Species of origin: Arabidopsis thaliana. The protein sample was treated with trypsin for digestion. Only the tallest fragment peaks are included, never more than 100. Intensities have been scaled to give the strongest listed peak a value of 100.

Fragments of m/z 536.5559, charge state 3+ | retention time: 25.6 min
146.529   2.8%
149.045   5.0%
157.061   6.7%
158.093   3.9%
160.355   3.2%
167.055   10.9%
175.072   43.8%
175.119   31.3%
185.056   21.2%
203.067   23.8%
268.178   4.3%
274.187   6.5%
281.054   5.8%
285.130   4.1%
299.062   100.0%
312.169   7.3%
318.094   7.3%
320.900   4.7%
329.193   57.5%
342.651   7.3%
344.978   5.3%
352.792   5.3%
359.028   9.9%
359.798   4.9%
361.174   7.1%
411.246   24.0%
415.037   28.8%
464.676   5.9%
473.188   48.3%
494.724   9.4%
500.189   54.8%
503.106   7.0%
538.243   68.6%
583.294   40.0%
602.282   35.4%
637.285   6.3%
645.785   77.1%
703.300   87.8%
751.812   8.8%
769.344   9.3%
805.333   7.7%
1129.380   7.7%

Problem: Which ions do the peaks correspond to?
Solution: 158.093 (y1-NH3); 175.072 (a2); 175.119 (y1); 185.056 (b2-H2O); 203.067 (b2); 312.169 (y3-NH3); 318.094 (b3); 329.193 (y3); 494.724 (y9^2); 538.243 (y10^2); 645.785 (y12^2); 703.300 (y13^2)

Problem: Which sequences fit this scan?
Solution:
#1 DSDSQSDRDSGEPGR	99%

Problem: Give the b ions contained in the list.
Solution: b2 and b3.

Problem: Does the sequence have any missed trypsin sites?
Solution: 1 left uncut: after R8.

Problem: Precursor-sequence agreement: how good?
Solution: The computed m/z is 536.5558; the error is therefore +0.2 ppm.